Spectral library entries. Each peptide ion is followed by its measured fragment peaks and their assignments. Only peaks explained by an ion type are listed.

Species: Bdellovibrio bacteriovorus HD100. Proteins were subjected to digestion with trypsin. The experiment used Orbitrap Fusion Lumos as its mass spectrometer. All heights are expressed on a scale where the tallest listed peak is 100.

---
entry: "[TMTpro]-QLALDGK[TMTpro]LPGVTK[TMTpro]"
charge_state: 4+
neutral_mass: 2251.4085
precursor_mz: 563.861
msms:
  845.50: 8  # b5
  818.52: 3  # y10++
  805.51: 71  # y5
  801.50: 4  # b10++
  761.97: 7  # y9++
  730.48: 8  # b4
  724.46: 31  # b8++
  718.44: 20  # LDGK[TMTpro] internal
  708.46: 27  # y4
  704.46: 3  # y8++
  690.45: 8  # y4-H2O
  667.92: 100  # b7++
  651.44: 10  # y3
  617.39: 80  # b3
  605.36: 38  # DGK[TMTpro] internal
  603.41: 7  # GK[TMTpro]L internal
  589.40: 4  # a3
  552.37: 54  # y2
  546.36: 59  # b2
  490.33: 14  # GK[TMTpro] internal
  462.33: 3  # GK[TMTpro]-CO internal
  451.32: 31  # y1
  433.27: 50  # b1
  403.26: 31  # y5++
  394.25: 4  # y5-H2O++
  305.21: 23  # tag ion
  300.16: 2  # ALD internal
  286.14: 4  # LDG internal
  276.69: 3  # y2++
  254.15: 7  # PGV internal
  229.12: 4  # LD internal
  155.08: 15  # PG internal
ID confidence: high, 99%

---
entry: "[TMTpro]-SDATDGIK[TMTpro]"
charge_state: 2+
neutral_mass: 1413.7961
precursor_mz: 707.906
msms:
  1023.57: 14  # y7
  964.49: 40  # b7
  936.50: 18  # a7
  908.54: 33  # y6
  890.53: 3  # y6-H2O
  851.41: 37  # b6
  837.50: 16  # y5
  794.39: 100  # b5
  776.38: 6  # b5-H2O
  736.45: 19  # y4
  698.90: 14  # prec-H2O++
  679.36: 17  # b4
  651.36: 4  # a4
  621.43: 100  # y3
  578.31: 23  # b3
  564.40: 10  # y2
  507.27: 60  # b2
  451.32: 76  # y1
  392.25: 16  # b1
  364.25: 4  # a1
  305.21: 19  # tag ion
ID confidence: high, 99%

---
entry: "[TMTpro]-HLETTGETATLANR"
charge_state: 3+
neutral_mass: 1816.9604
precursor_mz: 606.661
msms:
  1263.62: 6  # y12
  1134.57: 21  # y11
  1116.56: 3  # y11-H2O
  1033.52: 21  # y10
  932.48: 49  # y9
  914.47: 6  # y9-H2O
  875.46: 14  # y8
  785.45: 5  # b4
  767.43: 4  # b4-H2O
  746.41: 46  # y7
  728.40: 3  # y7-H2O
  684.40: 27  # b3
  645.37: 35  # y6
  574.33: 31  # y5
  555.36: 23  # b2
  536.78: 8  # b7++
  473.28: 16  # y4
  472.26: 7  # b6++
  463.26: 15  # b6-H2O++
  442.27: 100  # b1
  434.75: 11  # b5-H2O++
  414.28: 16  # a1
  393.23: 14  # b4++
  384.22: 34  # b4-H2O++
  360.20: 14  # y3
  343.17: 4  # y3-NH3
  342.70: 49  # b3++
  305.21: 8  # tag ion
  288.12: 4  # TGE internal
  278.18: 17  # b2++
  221.64: 18  # b1++
  175.12: 6  # y1
ID confidence: high, 99%

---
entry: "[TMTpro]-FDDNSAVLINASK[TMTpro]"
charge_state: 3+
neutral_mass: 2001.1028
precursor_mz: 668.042
msms:
  1166.60: 12  # b8
  1053.51: 31  # b7
  954.45: 43  # b6
  936.44: 7  # b6-H2O
  883.41: 9  # b5
  865.40: 16  # b5-H2O
  836.52: 7  # y5
  796.38: 8  # b4
  723.43: 33  # y4
  682.34: 9  # b3
  609.39: 17  # y3
  538.35: 31  # y2
  451.32: 100  # y1
  305.21: 15  # tag ion
ID confidence: high, 99%

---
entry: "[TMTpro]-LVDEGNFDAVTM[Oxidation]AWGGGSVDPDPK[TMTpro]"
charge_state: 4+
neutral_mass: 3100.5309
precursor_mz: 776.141
msms:
  1612.79: 2  # b12
  1364.70: 10  # b10
  1265.63: 10  # b9
  1194.59: 9  # b8
  1177.57: 2  # b8-NH3
  1079.57: 4  # b7
  1051.58: 2  # a7
  974.55: 2  # y6
  932.50: 22  # b6
  915.48: 2  # b6-NH3
  875.48: 5  # y5
  818.46: 10  # b5
  761.44: 17  # b4
  760.45: 23  # y4
  663.40: 9  # y3
  632.39: 19  # b3
  548.37: 100  # y2
  517.37: 15  # b2
  451.32: 20  # y1
  438.24: 2  # y5++
  418.30: 12  # b1
  390.30: 2  # a1
  380.73: 10  # y4++
  334.14: 2  # FDA internal
  328.11: 7  # DPD internal
  320.13: 9  # TM[Oxidation]A internal
  305.22: 3  # tag ion
  274.69: 38  # y2++
  263.10: 2  # FD internal
  249.09: 6  # TM[Oxidation] internal
  245.08: 2  # DE internal
  213.09: 16  # DP internal
  185.09: 8  # DP-CO internal
  159.09: 5  # imm W
  120.08: 6  # imm F
ID confidence: high, 99%